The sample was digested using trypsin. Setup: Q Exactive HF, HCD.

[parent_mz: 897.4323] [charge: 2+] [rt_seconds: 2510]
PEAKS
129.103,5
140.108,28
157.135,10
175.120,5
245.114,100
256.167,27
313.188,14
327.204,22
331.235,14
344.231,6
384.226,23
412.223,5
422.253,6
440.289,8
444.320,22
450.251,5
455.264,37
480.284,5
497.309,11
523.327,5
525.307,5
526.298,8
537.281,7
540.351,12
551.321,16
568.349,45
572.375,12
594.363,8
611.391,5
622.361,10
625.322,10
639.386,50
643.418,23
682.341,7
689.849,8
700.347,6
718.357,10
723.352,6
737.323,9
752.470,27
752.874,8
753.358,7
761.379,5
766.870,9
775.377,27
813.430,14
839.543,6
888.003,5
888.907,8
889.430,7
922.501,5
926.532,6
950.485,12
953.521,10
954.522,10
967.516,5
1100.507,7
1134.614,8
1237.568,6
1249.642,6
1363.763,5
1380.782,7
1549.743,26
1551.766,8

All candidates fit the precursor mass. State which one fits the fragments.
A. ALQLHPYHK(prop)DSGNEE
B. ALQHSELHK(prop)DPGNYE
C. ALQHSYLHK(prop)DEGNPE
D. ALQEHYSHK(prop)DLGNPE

The answer is ALQHSYLHK(prop)DEGNPE, option C. Count of matched b and y ions: 2 for A, 3 for B, 14 for C and 6 for D.

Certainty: 0.90
Explained peaks: 157.135: a2+, 245.114: y2+, 313.188: b3+, 422.253: a4+, 450.251: b4+, 537.281: b5+, 625.322: b10++, 682.341: b6-H2O+, 689.849: b11++, 700.347: b6+, 718.357: b12++, 766.870: b13-NH3++, 775.377: b13++, 813.430: b7+, 888.907: parent-NH3++, 922.501: a8+, 950.485: b8+, 1134.614: b9+, 1249.642: b10+, 1549.743: b13+